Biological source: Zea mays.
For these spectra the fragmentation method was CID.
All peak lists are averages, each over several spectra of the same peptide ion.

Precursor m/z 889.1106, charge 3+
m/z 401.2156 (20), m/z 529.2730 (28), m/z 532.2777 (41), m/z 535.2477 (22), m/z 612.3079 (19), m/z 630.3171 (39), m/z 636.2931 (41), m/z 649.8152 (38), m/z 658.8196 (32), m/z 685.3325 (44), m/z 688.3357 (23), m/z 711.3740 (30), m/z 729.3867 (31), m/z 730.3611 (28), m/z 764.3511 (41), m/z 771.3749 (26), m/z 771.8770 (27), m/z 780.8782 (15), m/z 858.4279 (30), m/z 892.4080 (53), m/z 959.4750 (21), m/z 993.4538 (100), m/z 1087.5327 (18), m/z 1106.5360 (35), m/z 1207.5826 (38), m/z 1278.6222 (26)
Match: MVVAQTVETGAQTAATLTQQTEQMK, 99%
PTMs: none; Elemental formula: C110H189N31O41S2; Bond coverage: 15 of 24; Order not shown by the fragments: M1-A4, G10-A11, Q12-A14, E22-K25
Fragment assignments:
993.4538  y8
892.4080  y7
636.2931  y5
764.3511  y6
630.3171  b6
1207.5826  y10
1106.5360  y9
729.3867  b7
711.3740  b7-H2O
858.4279  b8
529.2730  b5
1278.6222  y11
535.2477  y4
959.4750  b9
401.2156  b4
612.3079  b6-H2O
1087.5327  b11
780.8782  y14-H2O 2+